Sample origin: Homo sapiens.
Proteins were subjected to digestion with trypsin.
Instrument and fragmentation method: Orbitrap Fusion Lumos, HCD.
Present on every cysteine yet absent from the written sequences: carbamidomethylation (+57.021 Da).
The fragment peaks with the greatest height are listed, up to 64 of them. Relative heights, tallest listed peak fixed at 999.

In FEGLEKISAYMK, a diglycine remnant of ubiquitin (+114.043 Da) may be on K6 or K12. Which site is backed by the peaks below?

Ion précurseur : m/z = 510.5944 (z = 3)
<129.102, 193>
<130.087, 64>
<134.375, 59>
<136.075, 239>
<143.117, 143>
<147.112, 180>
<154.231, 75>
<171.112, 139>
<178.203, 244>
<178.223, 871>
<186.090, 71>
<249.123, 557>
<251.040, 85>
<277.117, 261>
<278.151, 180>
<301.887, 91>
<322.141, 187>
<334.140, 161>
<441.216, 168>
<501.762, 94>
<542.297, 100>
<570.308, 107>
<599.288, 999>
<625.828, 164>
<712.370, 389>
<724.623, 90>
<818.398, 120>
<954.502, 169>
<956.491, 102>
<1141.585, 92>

There is a fit between y2 at 278.151, y5 at 599.288 and y6 at 712.370 and K6, and none between y2 at 278.151, y5 at 599.288 and y6 at 712.370 and K12. Site assignment: K6 (FEGLEK(gg)ISAYMK).

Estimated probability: 0.99
Ion assignments: y1 = 147.112 | y2 = 278.151 | y3 = 441.216 | y5 = 599.288 | y6 = 712.370 | y7 = 954.502 | b2 = 277.117 | b3 = 334.140 | b6 = 818.398 | y1-H2O = 129.102 | y1-NH3 = 130.087 | a2 = 249.123 | int(GL-CO) = 143.117 | int(GL) = 171.112 | int(SAY) = 322.141 | immonium Y = 136.075